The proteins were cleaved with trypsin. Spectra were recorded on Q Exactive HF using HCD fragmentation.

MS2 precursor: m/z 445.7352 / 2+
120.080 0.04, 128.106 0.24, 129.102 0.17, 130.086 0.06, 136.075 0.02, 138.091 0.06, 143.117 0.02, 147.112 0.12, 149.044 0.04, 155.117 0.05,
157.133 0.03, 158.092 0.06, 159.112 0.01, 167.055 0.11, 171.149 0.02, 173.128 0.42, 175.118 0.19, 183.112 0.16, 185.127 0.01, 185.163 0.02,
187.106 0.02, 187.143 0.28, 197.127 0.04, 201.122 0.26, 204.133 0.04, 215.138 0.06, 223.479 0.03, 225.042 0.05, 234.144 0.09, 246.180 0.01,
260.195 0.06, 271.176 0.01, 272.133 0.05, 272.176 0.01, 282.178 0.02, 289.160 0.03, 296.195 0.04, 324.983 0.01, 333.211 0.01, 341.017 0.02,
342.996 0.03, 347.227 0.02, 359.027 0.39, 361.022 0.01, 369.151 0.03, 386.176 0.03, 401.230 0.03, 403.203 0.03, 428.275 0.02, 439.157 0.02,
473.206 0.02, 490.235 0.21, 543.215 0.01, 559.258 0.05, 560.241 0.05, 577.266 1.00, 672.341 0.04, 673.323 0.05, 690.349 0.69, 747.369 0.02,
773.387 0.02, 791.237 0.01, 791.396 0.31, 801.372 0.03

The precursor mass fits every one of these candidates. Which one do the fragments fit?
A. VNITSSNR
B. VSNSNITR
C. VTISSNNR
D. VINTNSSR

Select C (VTISSNNR).

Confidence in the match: 99%
Fragment annotation:
| m/z | ion |
|---|---|
| 158.092 | y1-NH3 |
| 173.128 | a2 |
| 175.118 | y1 |
| 183.112 | b2-H2O |
| 187.143 | internal TI-CO |
| 197.127 | internal TI-H2O |
| 201.122 | b2 |
| 215.138 | internal TI |
| 272.133 | y2-NH3 |
| 289.160 | y2 |
| 296.195 | b3-H2O |
| 386.176 | y3-NH3 |
| 403.203 | y3 |
| 473.206 | y4-NH3 |
| 490.235 | y4 |
| 559.258 | y5-H2O |
| 560.241 | y5-NH3 |
| 577.266 | y5 |
| 672.341 | y6-H2O |
| 673.323 | y6-NH3 |
| 690.349 | y6 |
| 773.387 | y7-H2O |
| 791.396 | y7 |